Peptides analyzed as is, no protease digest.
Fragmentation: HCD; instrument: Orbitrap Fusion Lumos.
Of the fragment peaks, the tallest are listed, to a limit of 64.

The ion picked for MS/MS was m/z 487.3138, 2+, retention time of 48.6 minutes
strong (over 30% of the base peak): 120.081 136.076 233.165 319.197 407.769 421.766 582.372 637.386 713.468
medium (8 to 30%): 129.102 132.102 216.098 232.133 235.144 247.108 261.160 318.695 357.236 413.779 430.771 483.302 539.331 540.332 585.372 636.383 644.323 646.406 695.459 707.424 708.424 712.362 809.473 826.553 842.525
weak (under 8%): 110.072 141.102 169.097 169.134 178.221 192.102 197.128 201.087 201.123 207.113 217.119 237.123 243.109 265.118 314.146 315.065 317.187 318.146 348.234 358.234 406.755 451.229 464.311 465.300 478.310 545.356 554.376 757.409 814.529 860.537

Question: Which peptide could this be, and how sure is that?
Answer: FIKRTPVI
Match probability: 0.99

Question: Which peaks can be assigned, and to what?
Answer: 120.08 [immonium F], 132.10 [y1], 233.17 [a2], 261.16 [b2], 348.23 [y6-H2O²⁺], 357.24 [y6²⁺], 413.78 [y7²⁺], 421.77 [b7²⁺], 478.31 [parent-H2O²⁺], 483.30 [internal-KRTP], 545.36 [b4], 585.37 [y5], 646.41 [b5], 695.46 [y6-H2O], 713.47 [y6], 814.53 [a7], 826.55 [y7], 842.53 [b7]